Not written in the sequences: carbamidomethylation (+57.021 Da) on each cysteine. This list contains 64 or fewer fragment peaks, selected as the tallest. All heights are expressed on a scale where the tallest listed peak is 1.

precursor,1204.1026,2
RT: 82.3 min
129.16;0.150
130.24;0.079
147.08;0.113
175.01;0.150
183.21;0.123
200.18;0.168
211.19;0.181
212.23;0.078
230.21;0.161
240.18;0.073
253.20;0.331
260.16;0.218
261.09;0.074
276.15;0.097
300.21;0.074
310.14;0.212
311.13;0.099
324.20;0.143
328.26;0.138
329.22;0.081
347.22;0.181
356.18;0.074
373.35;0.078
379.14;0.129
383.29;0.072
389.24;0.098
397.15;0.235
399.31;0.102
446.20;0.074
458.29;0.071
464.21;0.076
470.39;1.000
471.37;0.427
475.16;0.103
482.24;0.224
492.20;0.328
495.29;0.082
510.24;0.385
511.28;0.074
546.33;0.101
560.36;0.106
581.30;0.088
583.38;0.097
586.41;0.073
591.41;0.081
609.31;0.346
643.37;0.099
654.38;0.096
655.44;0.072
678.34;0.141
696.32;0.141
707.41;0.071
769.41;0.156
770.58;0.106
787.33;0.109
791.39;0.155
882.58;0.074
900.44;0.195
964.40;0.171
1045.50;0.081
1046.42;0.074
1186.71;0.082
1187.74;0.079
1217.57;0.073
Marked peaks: [(129.16, "y1-H2O"), (147.08, "y1"), (183.21, "b2-NH3"), (200.18, "b2"), (260.16, "y2"), (300.21, "a3"), (310.14, "b3-H2O"), (328.26, "b3"), (356.18, "y3-NH3"), (373.35, "y3"), (399.31, "b4"), (470.39, "y4"), (471.37, "y4 13C"), (546.33, "b5"), (583.38, "y5"), (609.31, "y11++"), (654.38, "y6"), (769.41, "y7 or b7-H2O"), (787.33, "b7"), (882.58, "y8"), (1045.50, "b9-NH3 or y9")]
Potential peptides:
1. AQQAM(+15.99)QLM(+15.99)QEGNYIDALPLLK, 0.99
Error: -0.7 ppm
Intensity explained: 42%
Bonds covered: 13 of 20
Order not fixed by the main ion series: A1-Q2, Q6-L7, M8-E10, G11-Y13, I14-D15

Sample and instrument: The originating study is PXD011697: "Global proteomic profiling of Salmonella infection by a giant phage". The protein sample was treated with trypsin for digestion. Measurements were performed with Orbitrap Fusion Lumos as the instrument. Fragments were measured at unit resolution, so match them within 0.5 m/z.